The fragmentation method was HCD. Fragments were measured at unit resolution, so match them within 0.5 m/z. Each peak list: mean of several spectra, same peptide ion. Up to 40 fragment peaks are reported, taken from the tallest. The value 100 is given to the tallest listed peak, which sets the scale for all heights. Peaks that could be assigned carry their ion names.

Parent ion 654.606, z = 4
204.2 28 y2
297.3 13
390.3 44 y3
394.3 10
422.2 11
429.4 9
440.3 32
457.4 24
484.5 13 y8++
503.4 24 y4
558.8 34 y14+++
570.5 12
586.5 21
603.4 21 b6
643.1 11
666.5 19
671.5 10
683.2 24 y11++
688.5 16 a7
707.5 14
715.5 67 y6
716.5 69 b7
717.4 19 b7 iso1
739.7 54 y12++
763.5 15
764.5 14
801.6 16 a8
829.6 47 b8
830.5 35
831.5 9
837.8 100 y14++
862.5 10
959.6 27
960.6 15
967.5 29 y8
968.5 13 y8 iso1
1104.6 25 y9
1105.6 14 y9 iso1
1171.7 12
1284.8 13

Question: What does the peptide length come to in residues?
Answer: Peptide length = 23 residues.

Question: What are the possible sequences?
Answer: YPAGVDLLLPVIFIHHDPDIWGK (confidence 99%)

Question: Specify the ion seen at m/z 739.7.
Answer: m/z 739.7 is assigned as y12++, that is, the last 12 residues (IFIHHDPDIWGK), charge 2+.

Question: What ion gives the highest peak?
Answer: m/z 837.8 is labelled y14++, which refers to the last 14 residues (PVIFIHHDPDIWGK), charge 2+.